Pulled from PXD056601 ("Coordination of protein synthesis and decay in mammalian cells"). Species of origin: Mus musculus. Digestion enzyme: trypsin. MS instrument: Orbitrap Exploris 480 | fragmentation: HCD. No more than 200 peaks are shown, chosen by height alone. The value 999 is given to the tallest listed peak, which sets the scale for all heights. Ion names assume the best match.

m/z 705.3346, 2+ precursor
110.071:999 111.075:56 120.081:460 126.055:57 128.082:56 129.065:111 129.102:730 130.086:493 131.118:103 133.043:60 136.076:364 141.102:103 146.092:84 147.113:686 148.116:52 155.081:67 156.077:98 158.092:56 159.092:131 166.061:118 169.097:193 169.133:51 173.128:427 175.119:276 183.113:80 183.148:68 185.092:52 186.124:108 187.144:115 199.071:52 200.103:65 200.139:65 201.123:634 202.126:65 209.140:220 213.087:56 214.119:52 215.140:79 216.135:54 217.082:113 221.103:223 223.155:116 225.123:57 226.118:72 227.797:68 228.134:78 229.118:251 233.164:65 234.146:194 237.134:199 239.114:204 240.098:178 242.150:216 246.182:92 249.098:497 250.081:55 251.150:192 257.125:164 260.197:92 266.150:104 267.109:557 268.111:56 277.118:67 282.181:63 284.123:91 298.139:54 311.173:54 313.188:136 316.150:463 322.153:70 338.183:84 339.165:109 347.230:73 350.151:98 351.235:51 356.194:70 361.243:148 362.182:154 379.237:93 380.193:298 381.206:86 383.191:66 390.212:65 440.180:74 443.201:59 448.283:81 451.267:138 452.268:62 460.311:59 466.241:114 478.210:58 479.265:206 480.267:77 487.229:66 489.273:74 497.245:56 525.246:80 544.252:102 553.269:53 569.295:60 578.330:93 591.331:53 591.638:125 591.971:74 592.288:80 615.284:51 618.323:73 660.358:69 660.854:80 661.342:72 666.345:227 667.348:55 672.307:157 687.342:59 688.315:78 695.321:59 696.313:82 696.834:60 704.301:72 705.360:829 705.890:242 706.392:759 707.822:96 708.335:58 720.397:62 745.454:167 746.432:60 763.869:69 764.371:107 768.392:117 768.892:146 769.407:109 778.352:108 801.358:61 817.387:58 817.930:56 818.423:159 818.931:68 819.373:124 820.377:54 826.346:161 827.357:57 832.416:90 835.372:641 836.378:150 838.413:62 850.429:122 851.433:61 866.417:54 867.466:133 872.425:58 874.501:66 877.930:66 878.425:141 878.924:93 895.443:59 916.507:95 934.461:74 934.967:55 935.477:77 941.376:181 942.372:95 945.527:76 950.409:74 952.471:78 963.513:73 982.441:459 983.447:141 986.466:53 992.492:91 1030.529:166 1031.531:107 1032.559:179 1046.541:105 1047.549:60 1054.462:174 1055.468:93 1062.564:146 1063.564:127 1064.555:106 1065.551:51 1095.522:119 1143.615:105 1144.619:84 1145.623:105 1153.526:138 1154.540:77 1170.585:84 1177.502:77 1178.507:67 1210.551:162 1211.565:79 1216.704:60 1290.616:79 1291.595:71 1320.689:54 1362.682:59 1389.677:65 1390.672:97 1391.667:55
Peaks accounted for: 175.119 y1 +R; 466.241 y3 +YQ; 826.346 y6 +MND; 941.376 y7 +D; 1054.462 y8 +I; 1153.526 y9 +V; 257.125 b2 +QQ; 356.194 b3 +V; 158.092 y1-NH3; 239.114 b2-H2O; 240.098 b2-NH3; 338.183 b3-H2O; 339.165 b3-NH3; 451.267 b4-H2O; 136.076 imm Y; 452.268 b4-H2O 13C; 942.372 y7 13C; 1055.468 y8 13C
Peptide: QQVIDMNDYQR
Reliability: 85%
Modifications: none; Formula: C58H92N18O21S; Precursor error: +10.0 ppm; Share of listed intensity explained: 10%; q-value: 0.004; Organism: Mus musculus; Neutral mass: 1408.655 Da; Termini: one end was not made by the enzyme; Order not shown by the fragments: M6-D8, Y9-Q10